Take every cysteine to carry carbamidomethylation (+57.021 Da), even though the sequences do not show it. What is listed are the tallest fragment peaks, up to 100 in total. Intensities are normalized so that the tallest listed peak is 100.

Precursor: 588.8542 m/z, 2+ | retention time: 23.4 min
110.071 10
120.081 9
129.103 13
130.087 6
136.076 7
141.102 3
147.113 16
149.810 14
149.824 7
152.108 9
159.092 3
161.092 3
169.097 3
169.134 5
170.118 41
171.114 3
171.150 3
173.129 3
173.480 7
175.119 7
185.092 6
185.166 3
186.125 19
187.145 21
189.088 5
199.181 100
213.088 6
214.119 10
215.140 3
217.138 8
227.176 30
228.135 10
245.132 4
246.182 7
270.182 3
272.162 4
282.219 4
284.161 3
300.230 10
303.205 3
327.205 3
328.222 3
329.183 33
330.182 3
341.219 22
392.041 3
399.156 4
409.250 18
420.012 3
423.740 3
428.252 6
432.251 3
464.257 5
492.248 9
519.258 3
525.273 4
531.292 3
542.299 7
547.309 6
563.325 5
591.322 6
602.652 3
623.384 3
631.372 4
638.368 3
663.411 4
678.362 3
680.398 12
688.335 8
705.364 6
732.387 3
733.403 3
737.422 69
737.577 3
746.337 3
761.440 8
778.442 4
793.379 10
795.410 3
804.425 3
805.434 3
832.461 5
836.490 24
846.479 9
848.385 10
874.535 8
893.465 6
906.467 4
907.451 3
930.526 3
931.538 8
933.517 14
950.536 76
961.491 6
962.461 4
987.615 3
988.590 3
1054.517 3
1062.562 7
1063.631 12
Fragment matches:
y1 +K	147.113
y2 +V	246.182
y3 +Y	409.250
y4 +K[hydroxyisobutyryl]	623.384
y5 +G	680.398
y6 +G	737.422
y7 +V	836.490
y8 +N	950.536
y9 +I	1063.631
b2 +II	227.176
b3 +N	341.219
b8	931.538
y1-H2O	129.103
y1-NH3	130.087
y8-NH3	933.517
a2	199.181
int NV-CO	186.125
int NV	214.119
int IN	228.135
int GK[hydroxyisobutyryl]	272.162
int INV	327.205
int GGK[hydroxyisobutyryl]	329.183
int VGGK[hydroxyisobutyryl]	428.252
int GGK[hydroxyisobutyryl]Y	492.248
imm Y	136.076
Leading candidate: IINVGGK[hydroxyisobutyryl]YVK [probable, 90%]
PTMs: hydroxyisobutyrylation on K7
Calculated monoisotopic mass: 1175.6914 Da
Share of listed intensity explained: 56%
Organism: Mus musculus
Observed mass: 1175.694 Da
Order taken from the database: none

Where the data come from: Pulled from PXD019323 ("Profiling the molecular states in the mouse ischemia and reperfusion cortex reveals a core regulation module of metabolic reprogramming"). The sample originates from Mus musculus. The peptides come from proteins digested with trypsin. Setup: Q Exactive Plus, HCD.